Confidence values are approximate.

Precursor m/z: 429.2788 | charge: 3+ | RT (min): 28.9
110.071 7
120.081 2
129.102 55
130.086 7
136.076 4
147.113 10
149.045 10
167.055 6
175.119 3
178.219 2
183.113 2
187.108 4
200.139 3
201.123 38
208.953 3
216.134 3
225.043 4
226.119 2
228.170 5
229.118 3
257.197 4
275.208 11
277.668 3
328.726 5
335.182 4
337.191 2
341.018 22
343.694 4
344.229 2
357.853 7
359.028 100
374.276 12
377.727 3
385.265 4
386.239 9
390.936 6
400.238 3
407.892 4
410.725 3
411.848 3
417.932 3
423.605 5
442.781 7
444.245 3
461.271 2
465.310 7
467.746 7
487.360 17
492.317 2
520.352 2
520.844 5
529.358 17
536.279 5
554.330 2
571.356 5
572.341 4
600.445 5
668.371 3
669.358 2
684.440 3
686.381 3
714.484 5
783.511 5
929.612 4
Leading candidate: DLKSKNILVKK, probability 50%; DIKSKNILVKK, probability 50%
The I/L forms fit the peaks equally well.
Explained peaks (best match):
147.11 y1
275.21 y2
374.28 y3
487.36 y4
600.45 y5
714.48 y6
929.61 y8
465.31 y8 2+
529.36 y9 2+
390.94 y10 3+
229.12 b2
444.25 b4
572.34 b5
686.38 b6
343.69 b6 2+
400.24 b7 2+
129.10 y1-H2O
130.09 y1-NH3
257.20 y2-H2O
520.35 y9-H2O 2+
520.84 y9-NH3 2+
554.33 b5-H2O
277.67 b5-H2O 2+
668.37 b6-H2O
669.36 b6-NH3
335.18 b6-NH3 2+
201.12 a2
423.61 prec-NH3 3+
344.23 int. KSK

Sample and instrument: This sample is of Homo sapiens origin. Conditions of this sample: extract: HLA-I bound peptides (immunoprecipitation). The samples were not digested with a protease. Acquisition details: instrument Orbitrap Fusion Lumos, fragmentation HCD.